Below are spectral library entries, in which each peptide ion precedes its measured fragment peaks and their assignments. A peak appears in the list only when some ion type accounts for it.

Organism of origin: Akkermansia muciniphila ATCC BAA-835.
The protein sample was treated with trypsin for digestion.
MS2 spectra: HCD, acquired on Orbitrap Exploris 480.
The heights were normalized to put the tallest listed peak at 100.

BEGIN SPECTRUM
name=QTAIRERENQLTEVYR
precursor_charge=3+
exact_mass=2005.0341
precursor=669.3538
663.680 100 precursor-NH3 3+; 663.350 52 precursor-H2O 3+; 785.403 26 b13 2+; 175.119 22 y1; 916.969 19 b15 2+ 13C;
667.343 15 y5; 916.469 15 b15 2+; 834.936 14 b14 2+; 880.460 12 y14-NH3 2+; 437.251 10 y3;
654.342 10 y10 2+; 780.425 9 y6; 136.075 8 immonium Y; 788.393 8 y12-NH3 2+; 930.978 7 y15-NH3 2+;
321.157 6 y2-NH3; 844.937 5 y13-NH3 2+; 566.291 5 y4; 718.857 5 y11 2+; 908.470 5 y7;
101.071 4 a1; 649.342 4 y5-H2O; 158.092 4 y1-NH3; 776.898 4 b13-NH3 2+; 1022.523 4 y8;
492.763 3 b8 2+; 699.370 3 b6; 826.424 3 b14-NH3 2+; 776.398 3 b13-H2O 2+; 613.816 3 b10 2+;
230.114 3 b2; 907.958 3 b15-NH3 2+; 549.790 3 b9 2+; 428.241 3 b7 2+; 650.326 2 y5-NH3;
1151.576 2 y9; 112.087 2 immonium R-NH3; 541.273 2 b9-NH3 2+; 338.179 2 y2; 720.880 2 b12 2+;
763.386 2 y6-NH3; 645.334 2 y10-H2O 2+; 202.119 2 a2; 592.985 2 y14 3+; 212.104 2 b2-H2O;
605.305 2 b10-NH3 2+; 710.358 1 y11-NH3 2+; 825.929 1 b14-H2O 2+; 420.225 1 y3-NH3
END SPECTRUM
Match probability: 0.99

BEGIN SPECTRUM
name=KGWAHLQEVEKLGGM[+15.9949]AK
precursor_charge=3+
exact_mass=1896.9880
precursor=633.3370
129.102 100 y1-H2O; 110.071 35 immonium H; 612.004 31 precursor-CH4SO 3+; 479.236 23 y5; 885.459 23 y16 2+;
849.450 23 y8; 592.317 22 y6; 475.744 22 b8 2+; 720.409 17 y7; 147.113 17 y1;
821.436 15 b7; 853.462 13 y16-CH4SO 2+; 130.086 13 y1-NH3; 627.333 13 precursor-H2O 3+; 693.378 13 b6;
856.945 12 y15 2+; 580.301 12 b5; 950.497 11 b8; 728.379 11 y13 2+; 710.388 10 b12 2+;
411.225 10 b7 2+; 589.803 10 b10 2+; 101.071 8 immonium Q; 571.633 8 y15 3+; 528.319 8 y6-CH4SO;
1178.600 8 b10
END SPECTRUM
Match probability: 0.99

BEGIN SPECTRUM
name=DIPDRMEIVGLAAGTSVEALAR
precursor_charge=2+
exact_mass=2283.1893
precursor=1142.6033
1085.092 100 y21 2+; 922.509 29 y18 2+; 1134.092 21 precursor-NH3 2+; 1028.547 13 y20 2+; 1133.599 10 precursor-H2O 2+;
175.119 7 y1; 430.276 7 y4; 1215.654 5 y13; 857.387 5 b7; 1314.727 4 y14;
1427.805 3 y15; 104.053 3 immonium M; 1069.536 3 b9; 1239.643 3 b11; 974.524 3 y10;
1045.551 3 y11; 213.087 2 int. PD; 1158.630 2 y12; 1020.034 2 b20 2+; 1687.925 2 y17;
597.296 2 b5; 201.124 1 a2; 970.474 1 b8
END SPECTRUM
Match probability: 0.99